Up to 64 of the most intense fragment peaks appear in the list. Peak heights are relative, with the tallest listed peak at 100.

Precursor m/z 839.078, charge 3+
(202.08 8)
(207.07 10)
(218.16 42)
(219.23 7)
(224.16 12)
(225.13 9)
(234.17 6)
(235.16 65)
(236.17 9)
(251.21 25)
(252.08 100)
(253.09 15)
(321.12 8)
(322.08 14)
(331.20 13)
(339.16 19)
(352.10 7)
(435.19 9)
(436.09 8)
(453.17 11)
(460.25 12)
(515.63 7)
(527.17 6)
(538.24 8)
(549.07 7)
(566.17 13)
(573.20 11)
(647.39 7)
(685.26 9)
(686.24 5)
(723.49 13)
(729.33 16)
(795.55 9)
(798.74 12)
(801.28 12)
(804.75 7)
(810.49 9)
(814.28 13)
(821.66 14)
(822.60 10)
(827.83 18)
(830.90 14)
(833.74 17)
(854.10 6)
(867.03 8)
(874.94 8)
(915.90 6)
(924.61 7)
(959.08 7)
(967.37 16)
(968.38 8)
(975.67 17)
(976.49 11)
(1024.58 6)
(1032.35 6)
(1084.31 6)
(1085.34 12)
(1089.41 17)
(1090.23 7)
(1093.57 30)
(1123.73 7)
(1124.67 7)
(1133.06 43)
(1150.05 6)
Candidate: NHSNITTSHTYDDRVNTVEIAK (prob. 99%)
Chemical formula: C105H167N33O39 | Share of listed intensity explained: 51% | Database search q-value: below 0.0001 | Measured neutral mass: 2514.212 Da | Residues whose order the peaks leave open: T6-S8, H9-V18, A21-K22
Peak assignments:
(202.08 8) ?
(207.07 10) ?
(218.16 42) y2
(219.23 7) ?
(224.16 12) a2
(225.13 9) ?
(234.17 6) b2-H2O
(235.16 65) b2-NH3
(236.17 9) ?
(251.21 25) ?
(252.08 100) b2
(253.09 15) ?
(321.12 8) b3-H2O
(322.08 14) b3-NH3
(331.20 13) y3
(339.16 19) b3
(352.10 7) ?
(435.19 9) b4-H2O
(436.09 8) ?
(453.17 11) b4
(460.25 12) y4
(515.63 7) ?
(527.17 6) ?
(538.24 8) a5 or b10-H2O++
(549.07 7) ?
(566.17 13) b5
(573.20 11) ?
(647.39 7) ?
(685.26 9) ?
(686.24 5) ?
(723.49 13) ?
(729.33 16) ?
(795.55 9) ?
(798.74 12) ?
(801.28 12) y21+++
(804.75 7) ?
(810.49 9) ?
(814.28 13) ?
(821.66 14) ?
(822.60 10) ?
(827.83 18) ?
(830.90 14) y14++
(833.74 17) ?
(854.10 6) ?
(867.03 8) ?
(874.94 8) ?
(915.90 6) y16-H2O++
(924.61 7) ?
(959.08 7) ?
(967.37 16) ?
(968.38 8) ?
(975.67 17) y17++
(976.49 11) ?
(1024.58 6) ?
(1032.35 6) ?
(1084.31 6) ?
(1085.34 12) ?
(1089.41 17) y19++
(1090.23 7) ?
(1093.57 30) ?
(1123.73 7) y20-H2O++
(1124.67 7) ?
(1133.06 43) y20++
(1150.05 6) ?

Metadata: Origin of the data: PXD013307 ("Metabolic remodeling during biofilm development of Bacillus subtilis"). Organism: Bacillus subtilis subsp. subtilis NCIB 3610 = ATCC 6051 = DSM 10. Digestion: trypsin. Frag. method: HCD. Fragment masses are of low resolution, good to about 0.5 m/z.